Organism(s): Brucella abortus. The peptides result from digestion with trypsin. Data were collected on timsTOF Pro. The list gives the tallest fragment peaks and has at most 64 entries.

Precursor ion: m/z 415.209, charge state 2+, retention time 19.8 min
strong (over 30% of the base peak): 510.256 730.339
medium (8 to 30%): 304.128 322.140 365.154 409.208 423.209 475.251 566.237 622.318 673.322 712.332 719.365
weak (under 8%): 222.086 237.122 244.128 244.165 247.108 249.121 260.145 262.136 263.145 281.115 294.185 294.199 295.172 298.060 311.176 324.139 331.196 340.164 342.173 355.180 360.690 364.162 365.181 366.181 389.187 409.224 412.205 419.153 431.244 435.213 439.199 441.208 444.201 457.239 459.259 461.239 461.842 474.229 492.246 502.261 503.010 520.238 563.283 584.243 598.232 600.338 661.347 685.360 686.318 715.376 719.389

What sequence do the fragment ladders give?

The precursor ion (m/z 415.209, charge 2+) has a neutral mass of 828.403 Da.

The y series goes from the C-terminus, and its starting value is water plus a proton (19.018):
y2 262.136: +243.118 = tentatively D + K, or G + W, or R + S, order unknown
y3 409.208: +147.072 = F
y4 510.256: +101.048 = T
y5 673.322: +163.066 = Y
y6 730.339: +57.017 = G
Last y ion to MH+: 99.07 = V

So far the sequence reads VGYTF<gap 243.118>, with masses in place of the unread parts.

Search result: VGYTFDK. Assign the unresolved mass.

243.118 Da is DK, whose residues add up to 243.122.
Its calculated mass is 828.402 Da, and the precursor gives 828.403.

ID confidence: 99%
Peak assignments: 730.339 (y6), 510.256 (y4), 409.208 (y3), 673.322 (y5), 322.140 (internal GYT), 712.332 (y6-H2O), 304.128 (internal GYT-H2O), 492.246 (y4-H2O), 244.128 (y2-H2O), 262.136 (y2)